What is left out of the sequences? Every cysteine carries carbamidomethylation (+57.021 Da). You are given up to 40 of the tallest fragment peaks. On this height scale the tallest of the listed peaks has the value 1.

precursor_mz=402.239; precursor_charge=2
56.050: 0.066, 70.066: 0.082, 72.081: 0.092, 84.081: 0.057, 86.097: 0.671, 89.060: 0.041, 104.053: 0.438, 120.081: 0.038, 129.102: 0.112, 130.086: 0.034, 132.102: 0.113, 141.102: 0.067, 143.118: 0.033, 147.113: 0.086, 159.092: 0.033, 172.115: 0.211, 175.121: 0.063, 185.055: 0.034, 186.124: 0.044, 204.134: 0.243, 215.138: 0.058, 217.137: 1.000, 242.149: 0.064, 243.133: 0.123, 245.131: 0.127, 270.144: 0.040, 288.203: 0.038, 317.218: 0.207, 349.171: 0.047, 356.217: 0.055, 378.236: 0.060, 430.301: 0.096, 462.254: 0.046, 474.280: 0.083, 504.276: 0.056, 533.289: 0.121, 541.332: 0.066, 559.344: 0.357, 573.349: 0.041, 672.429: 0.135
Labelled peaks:
immonium K-NH3	84.081
immonium L/I	86.097
immonium M	104.053
y1-H2O	129.102
y1-NH3	130.086
y1	147.113
y2-H2O	186.124
y2	204.134
int. IE-CO	215.138
a2	217.137
int. IE	243.133
b2	245.131
y3	317.218
int. IEI	356.217
y4	430.301
y5-H2O	541.332
y5	559.344
y6	672.429
Match: MIEILGK
Conf.: 0.99
Mods: none
Elemental formula: C36H66N8O10S
Monoisotopic mass: 802.4623 Da
Bonds covered: 6 of 6

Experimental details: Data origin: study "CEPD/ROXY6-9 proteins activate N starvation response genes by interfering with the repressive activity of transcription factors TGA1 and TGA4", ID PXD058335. The sample derives from Arabidopsis thaliana. Recorded for this sample: strain: Col-0; material: root; treatment: biotin 150 µM, 1 h; extract: streptavidin pull-down of biotinylated proteins. Peptides were produced with trypsin as the protease. Tandem mass spectra were obtained on Q Exactive HF. The software merged each recognised isotope cluster into one peak at charge 1.